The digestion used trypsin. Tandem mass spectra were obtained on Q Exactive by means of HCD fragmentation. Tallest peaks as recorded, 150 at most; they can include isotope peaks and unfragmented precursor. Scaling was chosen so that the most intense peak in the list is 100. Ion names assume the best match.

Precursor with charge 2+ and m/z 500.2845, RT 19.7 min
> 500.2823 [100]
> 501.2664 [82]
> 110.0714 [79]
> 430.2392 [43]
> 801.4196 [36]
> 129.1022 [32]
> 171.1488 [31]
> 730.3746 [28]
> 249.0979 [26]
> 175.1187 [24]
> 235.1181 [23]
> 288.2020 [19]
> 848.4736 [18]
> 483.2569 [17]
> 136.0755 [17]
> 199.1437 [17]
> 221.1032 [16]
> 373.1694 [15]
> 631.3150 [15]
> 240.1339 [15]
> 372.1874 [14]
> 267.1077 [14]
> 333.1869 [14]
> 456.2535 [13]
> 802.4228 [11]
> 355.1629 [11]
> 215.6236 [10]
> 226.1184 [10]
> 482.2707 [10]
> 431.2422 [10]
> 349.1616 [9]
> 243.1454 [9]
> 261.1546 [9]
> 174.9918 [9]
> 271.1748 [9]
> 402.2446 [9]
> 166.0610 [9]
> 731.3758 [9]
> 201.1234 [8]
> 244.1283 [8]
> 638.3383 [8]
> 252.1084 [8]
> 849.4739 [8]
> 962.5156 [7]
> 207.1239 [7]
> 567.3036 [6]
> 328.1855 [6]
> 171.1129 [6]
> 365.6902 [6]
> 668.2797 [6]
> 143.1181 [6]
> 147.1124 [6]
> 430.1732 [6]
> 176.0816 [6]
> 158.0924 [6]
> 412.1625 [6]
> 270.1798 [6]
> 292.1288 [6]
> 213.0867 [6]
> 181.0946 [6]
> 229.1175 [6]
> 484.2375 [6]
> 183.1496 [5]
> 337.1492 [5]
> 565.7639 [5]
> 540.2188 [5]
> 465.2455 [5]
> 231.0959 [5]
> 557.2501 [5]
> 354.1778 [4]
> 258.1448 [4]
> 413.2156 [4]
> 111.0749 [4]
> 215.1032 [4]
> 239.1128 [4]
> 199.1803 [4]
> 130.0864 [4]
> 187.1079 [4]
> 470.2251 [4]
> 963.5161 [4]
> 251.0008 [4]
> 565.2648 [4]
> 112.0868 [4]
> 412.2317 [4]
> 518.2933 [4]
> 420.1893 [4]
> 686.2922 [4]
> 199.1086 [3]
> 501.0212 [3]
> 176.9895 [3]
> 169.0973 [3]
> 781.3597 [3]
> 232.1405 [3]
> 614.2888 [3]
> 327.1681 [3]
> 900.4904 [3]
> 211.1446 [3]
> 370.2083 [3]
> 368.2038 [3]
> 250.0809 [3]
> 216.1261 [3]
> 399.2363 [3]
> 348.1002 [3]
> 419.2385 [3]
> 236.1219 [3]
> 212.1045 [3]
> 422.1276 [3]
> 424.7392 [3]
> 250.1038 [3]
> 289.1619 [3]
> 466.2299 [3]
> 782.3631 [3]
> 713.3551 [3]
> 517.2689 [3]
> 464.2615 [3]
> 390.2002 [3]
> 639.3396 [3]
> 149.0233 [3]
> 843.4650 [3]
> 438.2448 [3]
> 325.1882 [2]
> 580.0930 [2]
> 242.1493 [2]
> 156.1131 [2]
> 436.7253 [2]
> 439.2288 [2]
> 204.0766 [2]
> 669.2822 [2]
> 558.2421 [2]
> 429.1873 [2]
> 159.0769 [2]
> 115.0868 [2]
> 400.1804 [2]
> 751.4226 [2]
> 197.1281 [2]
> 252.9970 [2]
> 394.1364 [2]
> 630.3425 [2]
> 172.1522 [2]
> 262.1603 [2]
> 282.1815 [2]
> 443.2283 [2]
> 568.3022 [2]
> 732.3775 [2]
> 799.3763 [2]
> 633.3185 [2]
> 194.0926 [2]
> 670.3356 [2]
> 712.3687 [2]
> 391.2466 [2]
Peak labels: y1 (175.1187); y2 (289.1619); y3 (402.2446); y4 (517.2689); y5 (631.3150); y6 (730.3746); y6^2+ (365.6902); y7 (801.4196); y8 (900.4904); b2 (199.1437); b3 (270.1798); y1-NH3 (158.0924); y5-NH3 (614.2888); y6-H2O (712.3687); y6-NH3 (713.3551); a2 (171.1488); parent^2+ (500.2823); internal AVND (400.1804); R-NH3 immonium (112.0868); a2 13C (172.1522); y6 13C (731.3758); y6 13C2 (732.3775); y7 13C (802.4228)
Call: VVAVNDINR - confident, 99%
Modifications: none; Chemical formula: C42H74N14O14; Mass error: +3.6 ppm; Bonds covered: 8 of 8; Neutral mass: 998.554 Da